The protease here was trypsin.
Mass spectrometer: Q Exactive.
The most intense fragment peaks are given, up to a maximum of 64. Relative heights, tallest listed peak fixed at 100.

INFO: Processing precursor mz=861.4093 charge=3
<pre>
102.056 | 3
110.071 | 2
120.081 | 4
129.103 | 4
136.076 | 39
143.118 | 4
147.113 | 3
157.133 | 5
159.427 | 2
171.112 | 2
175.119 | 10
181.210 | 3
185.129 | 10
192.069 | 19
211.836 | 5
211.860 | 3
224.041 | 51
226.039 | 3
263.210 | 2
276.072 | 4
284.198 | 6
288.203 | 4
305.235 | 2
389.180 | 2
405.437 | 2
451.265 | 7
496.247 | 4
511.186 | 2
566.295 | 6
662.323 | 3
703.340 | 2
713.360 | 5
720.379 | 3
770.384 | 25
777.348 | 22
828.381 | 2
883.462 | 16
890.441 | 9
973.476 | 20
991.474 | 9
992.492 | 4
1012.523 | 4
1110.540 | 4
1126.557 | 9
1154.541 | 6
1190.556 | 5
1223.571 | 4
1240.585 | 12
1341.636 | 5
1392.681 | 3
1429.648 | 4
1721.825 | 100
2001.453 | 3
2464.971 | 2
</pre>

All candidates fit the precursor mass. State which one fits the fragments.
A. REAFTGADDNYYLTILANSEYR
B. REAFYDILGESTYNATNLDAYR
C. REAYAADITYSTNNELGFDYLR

Choose C, REAYAADITYSTNNELGFDYLR. Ion matches (b and y): 2 for A, 1 for B and 18 for C.

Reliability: confident
Fragment matches: {"102.056": "imm(E)", "120.081": "imm(F)", "136.076": "imm(Y)", "143.118": "internal LG-CO", "171.112": "internal LG", "175.119": "y1", "288.203": "y2", "389.180": "b7^2+", "451.265": "y3", "496.247": "b9^2+", "566.295": "y4", "662.323": "b6", "713.360": "y5", "770.384": "y6", "777.348": "b7", "883.462": "y7", "890.441": "b8", "973.476": "b9-H2O", "991.474": "b9", "1012.523": "y8", "1126.557": "y9", "1154.541": "b10", "1223.571": "b11-H2O", "1240.585": "y10", "1341.636": "y11"}